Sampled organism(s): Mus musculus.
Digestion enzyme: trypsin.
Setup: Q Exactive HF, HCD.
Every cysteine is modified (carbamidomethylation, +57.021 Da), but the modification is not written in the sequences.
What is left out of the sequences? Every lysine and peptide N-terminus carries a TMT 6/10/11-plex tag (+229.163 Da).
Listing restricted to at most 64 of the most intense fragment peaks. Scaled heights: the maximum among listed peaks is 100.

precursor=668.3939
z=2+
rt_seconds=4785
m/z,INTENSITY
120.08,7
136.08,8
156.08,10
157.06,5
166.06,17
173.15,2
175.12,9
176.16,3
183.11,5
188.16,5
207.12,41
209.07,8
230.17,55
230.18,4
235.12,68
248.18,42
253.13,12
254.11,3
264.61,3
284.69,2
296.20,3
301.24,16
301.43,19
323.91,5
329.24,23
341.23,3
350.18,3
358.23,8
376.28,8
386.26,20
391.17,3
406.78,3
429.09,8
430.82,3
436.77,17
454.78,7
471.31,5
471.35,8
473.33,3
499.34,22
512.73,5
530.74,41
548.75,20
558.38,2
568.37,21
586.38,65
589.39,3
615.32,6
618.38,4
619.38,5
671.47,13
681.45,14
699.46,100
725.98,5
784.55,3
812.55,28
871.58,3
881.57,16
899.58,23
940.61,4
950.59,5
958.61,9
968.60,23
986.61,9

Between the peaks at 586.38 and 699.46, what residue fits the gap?
Taking the difference yields 113.08, in agreement with leucine or isoleucine (L/I), residue mass 113.08.

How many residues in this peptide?
The peptide has 11 residues.

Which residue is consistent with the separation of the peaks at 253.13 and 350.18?
The interval measures 97.05 and matches proline (P), residue mass 97.05.

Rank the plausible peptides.
VGISLLSSPHP
ID confidence: confident
Could also be: nothing close

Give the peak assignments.
230.17 whole tag | 235.12 y(2)-H2O | 253.13 y(2) | 301.24 a(1) | 329.24 b(1) | 350.18 y(3) | 386.26 b(2) | 471.35 a(3) | 499.34 b(3) | 558.38 a(4) | 568.37 b(4)-H2O | 586.38 b(4) | 671.47 a(5) | 681.45 b(5)-H2O | 699.46 b(5) | 784.55 a(6) | 812.55 b(6) | 871.58 a(7) | 881.57 b(7)-H2O | 899.58 b(7) | 958.61 a(8) | 968.60 b(8)-H2O | 986.61 b(8)